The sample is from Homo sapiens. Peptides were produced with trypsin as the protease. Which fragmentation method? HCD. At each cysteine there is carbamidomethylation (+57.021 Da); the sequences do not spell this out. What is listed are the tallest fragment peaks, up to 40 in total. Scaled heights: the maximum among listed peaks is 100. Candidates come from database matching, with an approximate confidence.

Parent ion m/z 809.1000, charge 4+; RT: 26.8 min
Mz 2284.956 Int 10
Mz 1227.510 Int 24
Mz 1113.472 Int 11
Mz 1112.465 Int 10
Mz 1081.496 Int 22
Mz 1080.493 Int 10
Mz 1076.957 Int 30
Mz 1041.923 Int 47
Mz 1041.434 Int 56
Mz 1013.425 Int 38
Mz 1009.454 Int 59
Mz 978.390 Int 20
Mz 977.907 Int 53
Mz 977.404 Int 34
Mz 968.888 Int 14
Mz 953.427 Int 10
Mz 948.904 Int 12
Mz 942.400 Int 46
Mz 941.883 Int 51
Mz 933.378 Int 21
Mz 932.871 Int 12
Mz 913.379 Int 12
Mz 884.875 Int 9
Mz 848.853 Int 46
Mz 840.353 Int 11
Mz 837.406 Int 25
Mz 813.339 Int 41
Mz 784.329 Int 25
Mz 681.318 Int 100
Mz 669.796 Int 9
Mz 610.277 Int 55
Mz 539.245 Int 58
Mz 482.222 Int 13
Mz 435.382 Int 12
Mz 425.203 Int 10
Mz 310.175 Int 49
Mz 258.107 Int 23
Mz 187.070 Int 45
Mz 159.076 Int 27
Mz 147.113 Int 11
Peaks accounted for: y1 147.113 | a2 159.076 | b2 187.070 | b3 258.107 | y2 310.175 | y3 425.203 | y4 482.222 | y5 539.245 | y6 610.277 | b15^2+ 669.796 | y7 681.318 | b18^2+ 784.329 | y9 837.406 | b19^2+ 848.853 | b21-H2O^2+ 932.871 | b21-NH3^2+ 933.378 | b21^2+ 941.883 | b22-NH3^2+ 968.888 | b22^2+ 977.404 | b22^2+ 13C 977.907 | y11 1009.454 | b24^2+ 1041.434 | b25^2+ 1076.957 | y12 1080.493 | y12 13C 1081.496 | b26^2+ 1112.465
Best candidate: DAAPGGGHHQAGPGQGGDEGEAAGAAGDGVAAGGDYK via the M+1 peak, probability 90%
Monoisotopic mass: 3231.3838 Da
Backbone bonds with an ion: 18 of 36
Neutral mass: 3232.371 Da (M+1 peak)
Order not shown by the fragments: D1-A2, P4-Q15, G16-D18, G20-E21, A23-G24, G27-D28, G29-V30